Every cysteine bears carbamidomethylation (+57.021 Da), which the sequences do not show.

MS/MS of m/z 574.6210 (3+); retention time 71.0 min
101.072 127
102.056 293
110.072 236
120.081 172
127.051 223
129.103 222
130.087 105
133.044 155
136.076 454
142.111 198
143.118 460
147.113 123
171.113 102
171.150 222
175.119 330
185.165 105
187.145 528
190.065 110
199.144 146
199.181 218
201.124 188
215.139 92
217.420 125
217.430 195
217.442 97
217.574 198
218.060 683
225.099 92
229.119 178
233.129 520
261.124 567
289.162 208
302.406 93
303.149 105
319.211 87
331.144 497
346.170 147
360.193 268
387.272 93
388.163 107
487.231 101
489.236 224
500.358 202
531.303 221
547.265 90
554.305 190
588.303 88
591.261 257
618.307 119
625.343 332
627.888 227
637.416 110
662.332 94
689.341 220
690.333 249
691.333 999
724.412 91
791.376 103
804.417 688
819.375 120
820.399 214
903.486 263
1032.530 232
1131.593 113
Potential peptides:
1. CGLPYVEVLCK[GG]NR [confident]
Formula: C73H120N22O22S2; Calculated monoisotopic mass: 1720.8389 Da; Cleavages seen: 10 of 12; Protein match: Amidophosphoribosyltransferase (PPAT, Q06203); Species: Homo sapiens; Precursor neutral mass: 1720.841 Da; Order not shown by the fragments: C1-G2, P4-Y5
Peaks accounted for: 102.056: Imm-E; 133.044: a1; 136.076: Imm-Y; 175.119: y1; 190.065: a2; 218.060: b2; 289.162: y2; 303.149: a3; 331.144: b3; 346.170: y4++; 360.193: PYV internal; 489.236: PYVE internal; 531.303: y3; 588.303: PYVEV internal; 591.261: b5; 662.332: a6; 690.333: b6; 691.333: y4; 791.376: a7; 804.417: y5; 819.375: b7; 903.486: y6; 1032.530: y7; 1131.593: y8
Probably co-isolated: SHYVLYGLVAAM[Oxidation]QPR, 3+, precursor 574.30. Ions: 225.099: b2; 388.163: b3; 487.231: b4; 547.265: y4; 618.307: y5; 689.341: y6; 820.399: b7

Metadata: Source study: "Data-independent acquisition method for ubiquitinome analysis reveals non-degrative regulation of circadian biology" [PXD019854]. Biological source: Homo sapiens. The protease used was trypsin. Note that the data were acquired on Q Exactive with HCD fragmentation.